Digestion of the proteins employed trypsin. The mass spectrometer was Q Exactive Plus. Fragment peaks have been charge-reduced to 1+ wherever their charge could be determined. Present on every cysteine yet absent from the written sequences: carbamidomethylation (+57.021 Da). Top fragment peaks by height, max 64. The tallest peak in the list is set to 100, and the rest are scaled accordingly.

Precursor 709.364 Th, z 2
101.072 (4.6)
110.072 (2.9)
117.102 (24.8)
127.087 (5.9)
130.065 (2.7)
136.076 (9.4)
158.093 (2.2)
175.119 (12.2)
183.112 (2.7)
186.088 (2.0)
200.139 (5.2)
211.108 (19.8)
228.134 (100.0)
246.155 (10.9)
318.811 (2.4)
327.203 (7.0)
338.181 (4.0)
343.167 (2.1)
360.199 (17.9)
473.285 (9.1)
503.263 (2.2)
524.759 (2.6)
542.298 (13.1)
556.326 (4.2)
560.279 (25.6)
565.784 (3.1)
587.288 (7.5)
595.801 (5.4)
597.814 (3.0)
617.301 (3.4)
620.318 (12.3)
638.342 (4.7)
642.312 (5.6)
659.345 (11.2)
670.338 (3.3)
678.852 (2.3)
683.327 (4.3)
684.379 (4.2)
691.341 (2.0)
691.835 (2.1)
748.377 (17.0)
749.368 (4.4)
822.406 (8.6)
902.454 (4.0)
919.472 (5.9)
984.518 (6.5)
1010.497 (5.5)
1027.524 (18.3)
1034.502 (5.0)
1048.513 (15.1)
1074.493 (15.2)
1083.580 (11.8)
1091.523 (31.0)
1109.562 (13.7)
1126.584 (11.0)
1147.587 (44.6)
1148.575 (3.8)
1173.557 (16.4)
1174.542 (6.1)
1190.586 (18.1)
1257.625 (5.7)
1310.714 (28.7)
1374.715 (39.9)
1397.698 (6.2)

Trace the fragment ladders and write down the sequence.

Precursor m/z 709.364 at 2+ works out to 1416.713 Da neutral mass.

y series (read from the C-terminus; start 19.018, water plus a proton):
y1 175.119: +156.101 = R
y2 246.155: +71.036 = A
y3 360.199: +114.044 = N
y4 473.285: +113.086 = L/I
y5 620.318: +147.033 = M(+15.99)
y6 748.377: +128.059 = Q
y7 919.472: +171.095 = K(+43.01)
y8 1034.502: +115.030 = D
y9 1091.523: +57.021 = G
y10 1190.586: +99.063 = V
Difference between MH+ and the last y ion: 227.13 = a gap that may be A + R, or L/I + N, or Q + V (this step gives no order)

b series read N-terminus first; origin at a proton (1.007):
b2 228.134: +227.127 = a gap that may be A + R, or L/I + N, or Q + V (this step gives no order)
b3 327.203: +99.069 = V

These singly charged ions give only part of the sequence: <gap 227.127>VGDK[Carbamyl]QM[Oxidation]LNAR. L = Leu or Ile.

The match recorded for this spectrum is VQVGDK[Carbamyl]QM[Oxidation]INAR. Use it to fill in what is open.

227.127: VQ, 227.127 by calculation
Calculated mass 1416.714 Da; observed 1416.713 Da.

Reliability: high
Peak labels:
| m/z | ion |
|---|---|
| 101.072 | imm. Q |
| 158.093 | y1-NH3 |
| 175.119 | y1 |
| 186.088 | internal NA |
| 200.139 | a2 |
| 211.108 | b2-NH3 |
| 228.134 | b2 |
| 246.155 | y2 |
| 327.203 | b3 |
| 360.199 | y3 |
| 473.285 | y4 |
| 587.288 | y10-NH3++ |
| 595.801 | y10++ |
| 620.318 | y5 |
| 684.379 | y6-CH4SO |
| 748.377 | y6 |
| 902.454 | y7-NH3 |
| 919.472 | y7 |
| 1027.524 | y9-CH4SO |
| 1034.502 | y8 |
| 1074.493 | y9-NH3 |
| 1091.523 | y9 |
| 1173.557 | y10-NH3 |
| 1190.586 | y10 |